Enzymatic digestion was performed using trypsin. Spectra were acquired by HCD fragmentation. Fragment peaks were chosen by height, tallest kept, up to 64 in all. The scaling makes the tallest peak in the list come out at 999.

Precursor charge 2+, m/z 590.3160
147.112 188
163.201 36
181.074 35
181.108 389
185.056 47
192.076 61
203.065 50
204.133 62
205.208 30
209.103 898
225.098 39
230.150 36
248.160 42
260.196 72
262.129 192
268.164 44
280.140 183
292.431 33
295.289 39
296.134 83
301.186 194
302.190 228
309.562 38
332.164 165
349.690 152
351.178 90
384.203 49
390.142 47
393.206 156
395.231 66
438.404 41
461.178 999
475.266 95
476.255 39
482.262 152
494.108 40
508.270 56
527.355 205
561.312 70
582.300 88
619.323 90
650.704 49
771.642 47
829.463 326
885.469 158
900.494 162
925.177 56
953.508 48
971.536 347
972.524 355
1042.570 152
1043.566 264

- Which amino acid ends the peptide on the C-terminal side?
  Lysine, i.e. K.

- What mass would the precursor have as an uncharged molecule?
  1178.617 Da, where the mass equals 2 times (m/z − 1.00728).

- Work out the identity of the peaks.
  147.112 [y1 +K] | 248.160 [y2 +T] | 395.231 [y3 +F] | 482.262 [y4 +S] | 619.323 [y5 +H] | 829.463 [y7 +PL] | 900.494 [y8 +A] | 971.536 [y9 +A] | 1042.570 [y10 +A] | 209.103 [b2 +HA] | 280.140 [b3 +A] | 351.178 [b4 +A] | 561.312 [b6 +PL] | 349.690 [b7++ +H] | 393.206 [b8++ +S] | 230.150 [y2-H2O] | 953.508 [y9-H2O] | 262.129 [b3-H2O] | 384.203 [b8-H2O++] | 181.108 [a2] | 225.098 [internal-HS] | 582.300 [internal-PLHSF]

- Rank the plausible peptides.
  HAAAPLHSFTK
Assignment confidence: 99%
Lower-ranked matches: none close

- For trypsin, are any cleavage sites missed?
  No, none.

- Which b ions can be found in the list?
  b2, b3, b4, b6, b7 and b8.